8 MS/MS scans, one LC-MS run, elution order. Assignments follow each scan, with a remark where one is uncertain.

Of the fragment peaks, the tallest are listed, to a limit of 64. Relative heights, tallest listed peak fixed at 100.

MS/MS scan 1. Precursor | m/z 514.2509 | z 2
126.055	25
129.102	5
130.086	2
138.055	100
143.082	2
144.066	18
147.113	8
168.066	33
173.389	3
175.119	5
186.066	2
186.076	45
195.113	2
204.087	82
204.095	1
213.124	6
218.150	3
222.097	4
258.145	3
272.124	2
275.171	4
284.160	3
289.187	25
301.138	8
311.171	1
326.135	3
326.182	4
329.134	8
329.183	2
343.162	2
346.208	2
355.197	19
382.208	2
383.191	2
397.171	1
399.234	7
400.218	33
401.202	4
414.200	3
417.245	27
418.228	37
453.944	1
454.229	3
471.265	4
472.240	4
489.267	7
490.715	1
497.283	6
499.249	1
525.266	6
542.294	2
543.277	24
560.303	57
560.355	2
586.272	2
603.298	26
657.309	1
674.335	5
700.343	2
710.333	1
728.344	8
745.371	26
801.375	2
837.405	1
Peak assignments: none made
Possible peptides: not identified

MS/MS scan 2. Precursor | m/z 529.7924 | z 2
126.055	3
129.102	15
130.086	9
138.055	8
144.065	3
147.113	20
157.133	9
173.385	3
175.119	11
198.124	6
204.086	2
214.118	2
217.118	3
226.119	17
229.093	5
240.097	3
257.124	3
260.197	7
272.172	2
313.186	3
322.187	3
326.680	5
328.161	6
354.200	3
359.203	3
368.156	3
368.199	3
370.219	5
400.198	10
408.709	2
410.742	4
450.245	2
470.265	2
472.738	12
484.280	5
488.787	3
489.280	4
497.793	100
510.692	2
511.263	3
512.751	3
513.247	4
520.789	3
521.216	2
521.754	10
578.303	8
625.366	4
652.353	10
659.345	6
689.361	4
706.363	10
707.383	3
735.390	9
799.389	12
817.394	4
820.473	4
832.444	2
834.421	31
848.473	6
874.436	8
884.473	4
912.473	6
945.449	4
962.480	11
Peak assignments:
| m/z | ion |
|---|---|
| 147.113 | y1 |
| 260.197 | y2 |
| 689.361 | y6 |
| 214.118 | b2 |
| 370.219 | b3 |
| 652.353 | b6 |
| 326.680 | b6(2+) |
| 799.389 | b7 |
| 400.198 | b7(2+) |
| 912.473 | b8 |
| 129.102 | y1-H2O |
| 130.086 | y1-NH3 |
| 625.366 | y6-CH4SO |
| 450.245 | b4-NH3 |
| 735.390 | b7-CH4SO |
| 848.473 | b8-CH4SO |
| 884.473 | a8 |
| 497.793 | prec-CH4SO(2+) |
| 520.789 | prec-H2O(2+) |
Possible peptides: {"VNRPNAM[Oxidation]IK": "favoured"}

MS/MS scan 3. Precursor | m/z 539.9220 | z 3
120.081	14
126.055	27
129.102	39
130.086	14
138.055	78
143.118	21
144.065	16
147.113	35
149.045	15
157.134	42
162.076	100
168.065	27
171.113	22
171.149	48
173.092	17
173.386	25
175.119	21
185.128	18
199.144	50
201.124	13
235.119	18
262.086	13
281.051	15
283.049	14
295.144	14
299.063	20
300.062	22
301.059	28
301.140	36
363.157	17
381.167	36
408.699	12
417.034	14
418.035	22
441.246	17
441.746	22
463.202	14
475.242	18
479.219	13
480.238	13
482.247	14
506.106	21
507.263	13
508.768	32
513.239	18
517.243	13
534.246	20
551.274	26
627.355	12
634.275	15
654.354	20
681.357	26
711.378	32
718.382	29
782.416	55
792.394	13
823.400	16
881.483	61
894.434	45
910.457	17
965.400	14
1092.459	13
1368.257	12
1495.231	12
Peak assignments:
| m/z | ion |
|---|---|
| 147.113 | y1 |
| 513.239 | y4 |
| 534.246 | y9(2+) |
| 381.167 | b3 |
| 480.238 | b4 |
| 551.274 | b5 |
| 129.102 | y1-H2O |
| 130.086 | y1-NH3 |
| 363.157 | b3-H2O |
Possible peptides: {"GWHVAPTNNQDNHK": "probable"}
Likely co-fragmented peptide: VVVAGPVSSHK, 2+, precursor 540.31. Ions: b2 199.144, y6 654.354, y7 711.378, y8 782.416, y9 881.483

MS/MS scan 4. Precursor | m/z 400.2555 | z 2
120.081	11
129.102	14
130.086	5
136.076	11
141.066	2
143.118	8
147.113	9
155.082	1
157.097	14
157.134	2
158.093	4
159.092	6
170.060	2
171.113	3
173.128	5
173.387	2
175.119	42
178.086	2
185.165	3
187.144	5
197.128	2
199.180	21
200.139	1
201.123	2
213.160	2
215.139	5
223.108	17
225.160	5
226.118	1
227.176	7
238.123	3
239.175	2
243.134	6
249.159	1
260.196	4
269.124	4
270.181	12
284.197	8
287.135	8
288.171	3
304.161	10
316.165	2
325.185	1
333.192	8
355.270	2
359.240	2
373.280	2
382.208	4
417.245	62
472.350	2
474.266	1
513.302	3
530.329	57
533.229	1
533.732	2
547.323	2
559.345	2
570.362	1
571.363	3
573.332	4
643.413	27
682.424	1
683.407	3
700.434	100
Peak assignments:
| m/z | ion |
|---|---|
| 175.119 | y1 |
| 304.161 | y2 |
| 417.245 | y3 |
| 530.329 | y4 |
| 643.413 | y5 |
| 700.434 | y6 |
| 157.097 | b2 |
| 270.181 | b3 |
| 158.093 | y1-NH3 |
| 287.135 | y2-NH3 |
| 513.302 | y4-NH3 |
| 682.424 | y6-H2O |
| 683.407 | y6-NH3 |
| 129.102 | a2 |
| 143.118 | int(GL-CO) |
| 171.113 | int(GL) |
| 199.180 | int(LI-CO) |
| 215.139 | int(LE-CO) |
| 227.176 | int(LI) |
| 243.134 | int(LE) |
| 284.197 | int(GLI) |
Possible peptides: {"VGLILER": "probable"}

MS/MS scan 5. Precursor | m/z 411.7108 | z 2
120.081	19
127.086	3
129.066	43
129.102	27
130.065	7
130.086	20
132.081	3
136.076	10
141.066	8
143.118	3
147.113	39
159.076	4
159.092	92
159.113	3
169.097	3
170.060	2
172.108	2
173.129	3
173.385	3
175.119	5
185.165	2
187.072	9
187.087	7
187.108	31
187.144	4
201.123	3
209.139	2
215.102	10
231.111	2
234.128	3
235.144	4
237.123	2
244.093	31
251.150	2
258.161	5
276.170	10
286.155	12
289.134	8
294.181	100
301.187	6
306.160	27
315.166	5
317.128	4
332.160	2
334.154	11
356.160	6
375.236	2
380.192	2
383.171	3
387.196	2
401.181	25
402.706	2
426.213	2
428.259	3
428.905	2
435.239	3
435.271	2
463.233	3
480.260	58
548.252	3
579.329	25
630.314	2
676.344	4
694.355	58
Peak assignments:
| m/z | ion |
|---|---|
| 147.113 | y1 |
| 294.181 | y2 |
| 480.260 | y3 |
| 579.329 | y4 |
| 694.355 | y5 |
| 129.066 | b2 |
| 244.093 | b3 |
| 129.102 | y1-H2O |
| 130.086 | y1-NH3 |
| 276.170 | y2-H2O |
| 463.233 | y3-NH3 |
| 676.344 | y5-H2O |
| 402.706 | prec-H2O(2+) |
| 159.076 | int(AD-CO) |
| 187.072 | int(AD) |
| 187.108 | int(DV-CO) |
| 215.102 | int(DV) |
| 258.161 | int(VW-CO) |
| 286.155 | int(VW) |
| 306.160 | int(WF-CO) |
| 334.154 | int(WF) |
| 401.181 | int(DVW) |
| 548.252 | int(DVWF) |
| 120.081 | imm(F) |
| 159.092 | imm(W) |
Possible peptides: {"GADVWFK": "favoured"}

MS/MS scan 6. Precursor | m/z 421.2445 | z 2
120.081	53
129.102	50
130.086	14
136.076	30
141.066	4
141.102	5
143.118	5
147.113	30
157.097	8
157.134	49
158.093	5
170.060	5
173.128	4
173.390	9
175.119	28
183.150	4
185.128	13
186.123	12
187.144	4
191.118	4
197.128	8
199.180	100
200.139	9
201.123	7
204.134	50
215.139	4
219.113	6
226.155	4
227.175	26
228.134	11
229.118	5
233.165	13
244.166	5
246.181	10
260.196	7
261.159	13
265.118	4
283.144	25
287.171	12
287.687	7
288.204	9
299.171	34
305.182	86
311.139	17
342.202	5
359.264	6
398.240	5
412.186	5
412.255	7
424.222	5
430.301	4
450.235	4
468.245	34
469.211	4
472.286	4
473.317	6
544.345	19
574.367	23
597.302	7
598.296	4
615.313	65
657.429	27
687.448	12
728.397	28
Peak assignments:
| m/z | ion |
|---|---|
| 147.113 | y1 |
| 204.134 | y2 |
| 305.182 | y3 |
| 468.245 | y4 |
| 615.313 | y5 |
| 728.397 | y6 |
| 227.175 | b2 |
| 129.102 | y1-H2O |
| 130.086 | y1-NH3 |
| 186.123 | y2-H2O |
| 287.171 | y3-H2O |
| 450.235 | y4-H2O |
| 597.302 | y5-H2O |
| 199.180 | a2 |
| 233.165 | int(LF-CO) |
| 261.159 | int(LF) |
| 265.118 | int(YT) |
| 283.144 | int(FY-CO) |
| 311.139 | int(FY) |
| 412.186 | int(FYT) |
| 424.222 | int(LFY) |
| 469.211 | int(FYTG) |
| 120.081 | imm(F) |
| 136.076 | imm(Y) |
Possible peptides: {"ILFYTGK": "probable"}

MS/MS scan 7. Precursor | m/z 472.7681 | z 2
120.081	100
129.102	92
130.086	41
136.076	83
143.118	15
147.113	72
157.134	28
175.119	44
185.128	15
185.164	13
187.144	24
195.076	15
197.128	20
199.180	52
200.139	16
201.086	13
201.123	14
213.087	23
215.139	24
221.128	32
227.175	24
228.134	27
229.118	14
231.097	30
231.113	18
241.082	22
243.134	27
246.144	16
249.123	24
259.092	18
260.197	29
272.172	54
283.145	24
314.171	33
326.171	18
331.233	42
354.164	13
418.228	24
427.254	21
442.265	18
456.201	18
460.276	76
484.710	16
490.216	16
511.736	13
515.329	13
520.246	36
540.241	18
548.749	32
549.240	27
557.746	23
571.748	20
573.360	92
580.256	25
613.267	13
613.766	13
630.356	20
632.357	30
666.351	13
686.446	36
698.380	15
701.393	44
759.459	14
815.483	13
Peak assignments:
| m/z | ion |
|---|---|
| 147.113 | y1 |
| 260.197 | y2 |
| 331.233 | y3 |
| 460.276 | y4 |
| 573.360 | y5 |
| 686.446 | y6 |
| 815.483 | y7 |
| 259.092 | b2 |
| 129.102 | y1-H2O |
| 130.086 | y1-NH3 |
| 442.265 | y4-H2O |
| 241.082 | b2-H2O |
| 354.164 | b3-H2O |
| 231.097 | a2 |
| 314.171 | int(IEA) |
| 427.254 | int(IIEA) |
Possible peptides: {"EEIIEAIK": "probable"}

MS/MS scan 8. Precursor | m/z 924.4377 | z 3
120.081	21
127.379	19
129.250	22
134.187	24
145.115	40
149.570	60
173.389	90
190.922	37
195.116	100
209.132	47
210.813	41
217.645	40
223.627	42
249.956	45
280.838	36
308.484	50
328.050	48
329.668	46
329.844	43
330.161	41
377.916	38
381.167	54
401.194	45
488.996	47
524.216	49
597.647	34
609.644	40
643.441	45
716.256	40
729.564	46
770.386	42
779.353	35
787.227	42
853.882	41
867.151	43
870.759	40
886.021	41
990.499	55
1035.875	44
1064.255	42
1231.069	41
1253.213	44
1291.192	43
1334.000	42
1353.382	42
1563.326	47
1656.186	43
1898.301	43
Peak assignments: none made
Possible peptides: no confident match

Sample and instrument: Label-free metaproteomics of stool microbes from healthy volunteers and ulcerative colitis patients, run in parallel with 16S rRNA sequencing, to find proteins differing between the groups. A subset of samples was also enriched with a biotinylated fluorophosphonate probe to profile active serine hydrolases. Sample conditions: organism: human gut microbiota; material: fecal microbes (stool). Digest: trypsin. The fragmentation method was HCD, and the measurements were made on Orbitrap Fusion.